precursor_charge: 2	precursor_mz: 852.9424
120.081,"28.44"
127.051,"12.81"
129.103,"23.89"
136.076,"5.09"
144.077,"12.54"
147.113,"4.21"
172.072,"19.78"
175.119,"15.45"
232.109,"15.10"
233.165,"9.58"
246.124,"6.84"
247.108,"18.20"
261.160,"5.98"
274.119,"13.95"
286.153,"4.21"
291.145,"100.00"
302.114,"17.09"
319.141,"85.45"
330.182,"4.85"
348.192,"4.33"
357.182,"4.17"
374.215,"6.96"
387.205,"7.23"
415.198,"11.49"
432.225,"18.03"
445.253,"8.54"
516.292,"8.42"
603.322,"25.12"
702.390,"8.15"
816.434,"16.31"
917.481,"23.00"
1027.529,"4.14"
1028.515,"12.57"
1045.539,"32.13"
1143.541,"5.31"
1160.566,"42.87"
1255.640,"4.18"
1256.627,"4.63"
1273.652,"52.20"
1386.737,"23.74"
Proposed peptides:
- [+57.0215]-NFILDQTNVSAAAQR, 85%
- something else, 15%
Mods: carbamidomethylation on the N-terminus; Theoretical neutral mass: 1703.8591 Da; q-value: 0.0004; Protein: Heterogeneous nuclear ribonucleoprotein U (HNRNPU, Q00839)
Explained peaks:
* 120.081 = imm F
* 144.077 = a1+
* 172.072 = b1+
* 175.119 = y1+
* 233.165 = internal FI-CO
* 261.160 = internal FI
* 286.153 = y2-NH3+
* 291.145 = a2+
* 302.114 = b2-NH3+
* 319.141 = b2+
* 374.215 = y3+
* 415.198 = b3-NH3+
* 432.225 = b3+
* 445.253 = y4+
* 516.292 = y5+
* 603.322 = y6+
* 702.390 = y7+
* 816.434 = y8+
* 917.481 = y9+
* 1027.529 = y10-H2O+
* 1028.515 = y10-NH3+
* 1045.539 = y10+
* 1143.541 = y11-NH3+
* 1160.566 = y11+
* 1255.640 = y12-H2O+
* 1256.627 = y12-NH3+
* 1273.652 = y12+
* 1386.737 = y13+

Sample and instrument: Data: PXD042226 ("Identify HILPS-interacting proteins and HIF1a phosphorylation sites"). Taxonomy: Homo sapiens. Experimental condition: material: in vitro kinase reaction (recombinant GST-HIF1a); treatment: kinase: PLK1 T210D (active). enzyme=trypsin. The measurements used Q Exactive as the mass spectrometer and HCD for fragmentation.